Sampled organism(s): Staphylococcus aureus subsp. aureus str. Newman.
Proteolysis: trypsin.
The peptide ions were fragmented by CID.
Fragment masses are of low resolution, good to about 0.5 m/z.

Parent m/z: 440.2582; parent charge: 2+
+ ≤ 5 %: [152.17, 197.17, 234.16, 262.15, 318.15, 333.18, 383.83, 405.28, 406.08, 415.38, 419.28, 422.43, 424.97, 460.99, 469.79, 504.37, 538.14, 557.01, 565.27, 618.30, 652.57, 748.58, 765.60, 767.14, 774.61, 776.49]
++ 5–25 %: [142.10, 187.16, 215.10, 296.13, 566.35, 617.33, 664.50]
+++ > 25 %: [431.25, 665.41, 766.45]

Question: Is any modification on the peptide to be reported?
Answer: Yes. Modification entry: a heavy SILAC label on K7.

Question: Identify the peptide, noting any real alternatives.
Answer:
1. ITVFTYK[Label:13C(6)15N(2)] [secure, 99%]

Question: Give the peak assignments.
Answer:
| m/z | ion |
|---|---|
| 419.28 | y3 |
| 566.35 | y4 |
| 665.41 | y5 |
| 333.18 | y5^2+ |
| 766.45 | y6 |
| 215.10 | b2 |
| 296.13 | b3-H2O |
| 187.16 | a2 |
| 431.25 | prec-H2O^2+ |

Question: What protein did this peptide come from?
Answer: Large ribosomal subunit protein bL21 (rplU, A6QHI9), residues 71 to 77.

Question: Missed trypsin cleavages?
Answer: The peptide contains none.

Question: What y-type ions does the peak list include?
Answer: y3, y4, y5 and y6.